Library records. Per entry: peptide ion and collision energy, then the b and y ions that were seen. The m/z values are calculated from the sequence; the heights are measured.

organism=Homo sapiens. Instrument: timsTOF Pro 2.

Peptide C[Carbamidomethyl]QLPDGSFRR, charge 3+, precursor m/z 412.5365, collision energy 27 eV
(289.096,70) b2
(311.675,100) y5^2
(331.220,56) y2
(369.188,97) y6^2
(402.181,34) b3
(417.714,28) y7^2
(474.257,84) y8^2
(538.286,15) y9^2
(565.320,13) y4
(622.342,32) y5
(737.369,53) y6
(834.422,13) y7
(947.506,72) y8

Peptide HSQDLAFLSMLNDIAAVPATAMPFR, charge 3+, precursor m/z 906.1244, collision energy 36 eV
(400.190,54) b7^2
(419.240,45) y3
(445.731,63) y8^2
(500.248,13) b9^2
(550.281,72) y4
(565.769,47) b10^2
(581.268,22) b5
(621.318,11) y5
(652.305,22) b6
(722.365,33) y6
(736.846,57) b13^2
(793.388,46) b14^2
(793.403,24) y7
(799.373,45) b7
(828.906,65) b15^2
(890.455,100) y8
(912.457,47) b8
(913.959,71) b17^2
(989.524,12) y9
(999.489,13) b9
(1060.561,45) y10
(1131.598,27) y11
(1243.614,15) b11
(1244.682,45) y12
(1246.637,11) y23^2
(1357.657,11) b12
(1359.709,12) y13
(1472.684,26) b13

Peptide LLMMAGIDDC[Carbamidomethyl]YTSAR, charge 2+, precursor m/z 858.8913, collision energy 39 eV
(227.175,100) b2
(358.216,52) b3
(434.236,66) y4
(489.256,50) b4
(560.294,65) b5
(597.299,21) y5
(617.315,30) b6
(730.399,10) b7
(757.330,46) y6
(845.426,27) b8
(872.357,11) y7
(987.384,36) y8
(1100.468,37) y9
(1157.489,71) y10
(1228.526,11) y11
(1359.567,21) y12
(1490.607,10) y13
(1542.664,21) b14

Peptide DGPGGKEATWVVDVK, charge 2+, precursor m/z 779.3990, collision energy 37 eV
(246.181,37) y2
(327.130,65) b4
(361.208,100) y3
(384.151,16) b5
(460.277,18) y4
(512.246,66) b6
(641.289,74) b7
(712.326,47) b8
(745.424,93) y6
(813.374,74) b9
(917.509,68) y8
(999.453,51) b10
(1046.552,81) y9
(1098.521,38) b11
(1197.590,41) b12
(1231.668,41) y11
(1288.690,54) y12
(1312.617,35) b13

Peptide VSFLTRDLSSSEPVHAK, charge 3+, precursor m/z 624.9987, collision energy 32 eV
(334.176,49) b3
(447.260,68) b4
(551.330,49) y5
(663.344,23) y12^2
(713.868,57) y13^2
(843.944,98) y15^2
(887.460,100) y16^2
(941.469,79) y9
(1106.584,51) b10
(1322.659,21) b12

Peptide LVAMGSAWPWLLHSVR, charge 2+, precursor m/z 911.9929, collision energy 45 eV
(284.197,53) b3
(361.219,88) y3
(415.237,52) b4
(472.259,16) b5
(498.278,93) y4
(559.291,48) b6
(611.362,77) y5
(630.328,40) b7
(724.446,16) y6
(816.407,34) b8
(910.526,100) y7
(1007.578,64) y8
(1193.658,86) y9
(1264.695,51) y10
(1351.727,14) y11
(1408.748,58) y12
(1539.789,32) y13